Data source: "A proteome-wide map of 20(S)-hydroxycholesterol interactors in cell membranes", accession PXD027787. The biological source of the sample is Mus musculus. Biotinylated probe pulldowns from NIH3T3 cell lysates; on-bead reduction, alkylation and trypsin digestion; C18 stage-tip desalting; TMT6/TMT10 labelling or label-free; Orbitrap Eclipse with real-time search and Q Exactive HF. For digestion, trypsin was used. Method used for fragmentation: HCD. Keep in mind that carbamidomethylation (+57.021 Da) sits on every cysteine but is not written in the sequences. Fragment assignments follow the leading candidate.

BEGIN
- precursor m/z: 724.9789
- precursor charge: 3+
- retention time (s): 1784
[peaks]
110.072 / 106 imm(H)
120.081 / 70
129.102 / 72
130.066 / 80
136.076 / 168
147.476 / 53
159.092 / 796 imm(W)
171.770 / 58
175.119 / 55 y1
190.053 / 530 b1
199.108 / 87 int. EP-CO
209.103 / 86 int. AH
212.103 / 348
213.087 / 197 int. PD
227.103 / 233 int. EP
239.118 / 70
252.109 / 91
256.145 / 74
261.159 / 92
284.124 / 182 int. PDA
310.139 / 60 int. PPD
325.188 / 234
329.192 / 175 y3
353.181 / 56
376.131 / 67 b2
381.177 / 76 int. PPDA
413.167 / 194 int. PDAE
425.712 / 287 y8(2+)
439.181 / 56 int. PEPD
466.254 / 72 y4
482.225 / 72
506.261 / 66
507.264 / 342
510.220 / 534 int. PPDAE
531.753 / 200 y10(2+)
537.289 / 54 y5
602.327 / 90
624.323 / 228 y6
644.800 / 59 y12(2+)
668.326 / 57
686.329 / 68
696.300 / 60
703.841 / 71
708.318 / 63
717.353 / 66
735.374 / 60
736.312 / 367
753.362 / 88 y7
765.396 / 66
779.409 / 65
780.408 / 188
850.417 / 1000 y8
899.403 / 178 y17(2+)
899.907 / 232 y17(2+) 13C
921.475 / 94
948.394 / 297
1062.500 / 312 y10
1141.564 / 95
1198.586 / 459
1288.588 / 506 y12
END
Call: [Acetyl]-M[Oxidation]WPPDAEPEPDPESAHGPR
How sure: high
Calculated monoisotopic mass: 2171.9218 Da
Backbone bonds with an ion: 11 of 18
From protein: CKLF-like MARVEL transmembrane domain-containing protein 3 (Cmtm3, Q99LJ5)
Organism: Mus musculus